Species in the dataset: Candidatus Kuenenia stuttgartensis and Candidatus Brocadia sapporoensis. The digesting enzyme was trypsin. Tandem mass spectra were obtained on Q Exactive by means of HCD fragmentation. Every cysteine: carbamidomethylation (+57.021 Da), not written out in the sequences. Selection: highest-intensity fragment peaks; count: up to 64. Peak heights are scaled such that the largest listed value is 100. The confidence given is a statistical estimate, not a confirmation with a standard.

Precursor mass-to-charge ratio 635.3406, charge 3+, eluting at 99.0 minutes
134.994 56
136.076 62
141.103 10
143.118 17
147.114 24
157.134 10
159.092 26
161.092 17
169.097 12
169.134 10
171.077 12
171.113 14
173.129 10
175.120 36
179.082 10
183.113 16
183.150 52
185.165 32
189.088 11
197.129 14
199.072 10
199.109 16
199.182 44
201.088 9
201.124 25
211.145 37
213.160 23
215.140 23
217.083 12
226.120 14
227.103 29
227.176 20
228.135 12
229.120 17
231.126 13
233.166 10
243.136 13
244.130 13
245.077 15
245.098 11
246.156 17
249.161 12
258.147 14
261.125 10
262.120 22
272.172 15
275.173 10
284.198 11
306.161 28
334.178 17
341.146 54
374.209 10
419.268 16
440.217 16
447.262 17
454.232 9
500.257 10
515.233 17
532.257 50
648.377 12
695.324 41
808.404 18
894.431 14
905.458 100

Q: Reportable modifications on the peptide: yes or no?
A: Modifications to report: none.

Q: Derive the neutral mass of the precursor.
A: The neutral mass is 1903.000 Da, from (m/z − 1.00728) × 3.

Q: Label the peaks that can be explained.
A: 175.120 [y1 +R]; 306.161 [y2 +M]; 532.257 [y4 +PE]; 695.324 [y5 +Y]; 808.404 [y6 +L]; 905.458 [y7 +P]; 227.176 [b2 +LI]; 284.198 [b3 +G]; 447.262 [b4 +Y]; 515.233 [y4-17]; 199.182 [a2]; 419.268 [a4]; 334.178 [internal IGY]; 341.146 [internal PEN]; 374.209 [internal YLP]; 440.217 [internal PENV]; 454.232 [internal LPEN]; 136.076 [Y immonium]

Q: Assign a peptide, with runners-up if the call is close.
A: LIGYLPENVPLYPEMR
Reliability: 99%

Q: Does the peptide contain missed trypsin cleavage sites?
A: It has none.

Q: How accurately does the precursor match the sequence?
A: Taking 635.3377 as the calculated m/z, the error equals +4.5 ppm.